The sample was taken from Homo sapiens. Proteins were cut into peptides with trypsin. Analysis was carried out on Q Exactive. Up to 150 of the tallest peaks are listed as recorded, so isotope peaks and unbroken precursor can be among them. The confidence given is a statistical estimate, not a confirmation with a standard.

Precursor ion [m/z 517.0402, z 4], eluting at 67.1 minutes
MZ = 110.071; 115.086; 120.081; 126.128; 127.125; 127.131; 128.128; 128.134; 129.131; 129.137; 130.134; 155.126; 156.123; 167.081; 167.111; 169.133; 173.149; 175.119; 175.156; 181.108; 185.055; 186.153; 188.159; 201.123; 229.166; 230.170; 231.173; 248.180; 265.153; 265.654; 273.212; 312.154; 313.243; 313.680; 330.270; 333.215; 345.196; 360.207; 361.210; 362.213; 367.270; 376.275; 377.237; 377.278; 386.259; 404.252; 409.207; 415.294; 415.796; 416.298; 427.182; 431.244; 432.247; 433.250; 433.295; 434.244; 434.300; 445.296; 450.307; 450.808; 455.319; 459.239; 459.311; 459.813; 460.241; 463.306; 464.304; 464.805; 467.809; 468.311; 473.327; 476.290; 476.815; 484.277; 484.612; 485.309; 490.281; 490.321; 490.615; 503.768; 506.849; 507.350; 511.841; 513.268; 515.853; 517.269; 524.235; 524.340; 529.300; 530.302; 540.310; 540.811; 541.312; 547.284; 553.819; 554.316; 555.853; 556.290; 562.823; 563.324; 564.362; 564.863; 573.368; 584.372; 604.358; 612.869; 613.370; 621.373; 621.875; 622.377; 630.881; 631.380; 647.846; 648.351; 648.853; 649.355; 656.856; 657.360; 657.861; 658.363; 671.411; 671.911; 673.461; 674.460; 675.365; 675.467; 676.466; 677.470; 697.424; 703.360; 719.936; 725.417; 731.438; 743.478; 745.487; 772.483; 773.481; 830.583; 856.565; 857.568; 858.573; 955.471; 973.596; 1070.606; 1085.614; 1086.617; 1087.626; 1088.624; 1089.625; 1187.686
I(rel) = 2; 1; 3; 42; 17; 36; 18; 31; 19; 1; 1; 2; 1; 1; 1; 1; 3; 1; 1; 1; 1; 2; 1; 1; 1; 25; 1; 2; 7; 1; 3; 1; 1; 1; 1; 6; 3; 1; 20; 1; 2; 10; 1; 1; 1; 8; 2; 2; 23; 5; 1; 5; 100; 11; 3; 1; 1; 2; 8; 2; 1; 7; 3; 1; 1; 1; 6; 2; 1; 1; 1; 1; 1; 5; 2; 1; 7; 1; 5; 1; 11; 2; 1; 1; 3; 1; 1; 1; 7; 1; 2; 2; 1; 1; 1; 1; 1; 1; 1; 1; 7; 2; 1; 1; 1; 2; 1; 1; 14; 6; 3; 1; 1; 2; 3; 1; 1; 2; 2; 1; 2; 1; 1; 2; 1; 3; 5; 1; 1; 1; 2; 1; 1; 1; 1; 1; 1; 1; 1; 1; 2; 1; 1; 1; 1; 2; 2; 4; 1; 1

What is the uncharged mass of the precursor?
Neutral mass = 4 × (m/z − 1.00728) = 2064.132 Da.

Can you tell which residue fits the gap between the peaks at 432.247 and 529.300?
The spacing of 97.053 matches proline (P), whose residue mass is 97.053.

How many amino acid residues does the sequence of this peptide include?
It has 12 residues.

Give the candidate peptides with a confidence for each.
- [+229.1629]-MAPPVDDLS[+79.9663]PK[+229.1629]K[+229.1629] [firm, 99%]

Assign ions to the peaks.
376.275 is y1, 367.270 is y2++, 830.583 is y3, 415.796 is y3++, 361.210 is b1, 432.247 is b2, 529.300 is b3, 725.417 is b5, 955.471 is b7, 450.307 is y4-H3PO4++, 506.849 is y5-H3PO4++, 564.362 is y6-H3PO4++, 621.875 is y7-H3PO4++, 671.411 is y8-H3PO4++, 719.936 is y9-H3PO4++, 333.215 is a1, 404.252 is a2, 697.424 is a5, 312.154 is int. PVD, 409.207 is int. PPVD, 427.182 is int. PVDD, 455.319 is int. PK[+229.1629], 524.235 is int. PPVDD, 230.170 is cleaved tag, 126.128 is tag reporter, 127.125 is tag reporter, 127.131 is tag reporter, 128.128 is tag reporter, 128.134 is tag reporter, 129.131 is tag reporter, 129.137 is tag reporter, 130.134 is tag reporter, 231.173 is cleaved tag isotope, 362.213 is b1 isotope, 377.278 is y1 isotope, 416.298 is y3++ isotope, 433.250 is b2 isotope, 450.808 is y4-H3PO4++ isotope, 507.350 is y5-H3PO4++ isotope, 530.302 is b3 isotope, 564.863 is y6-H3PO4++ isotope, 622.377 is y7-H3PO4++ isotope, 671.911 is y8-H3PO4++ isotope

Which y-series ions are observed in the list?
y1, y2 and y3.

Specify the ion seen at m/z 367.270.
That's y2++ at m/z 367.270, in other words the last 2 residues (KK), charge 2+.

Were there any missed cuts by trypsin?
The enzyme failed to cut after K11, giving a count of 1.

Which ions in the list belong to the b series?
b1, b2, b3, b5 and b7.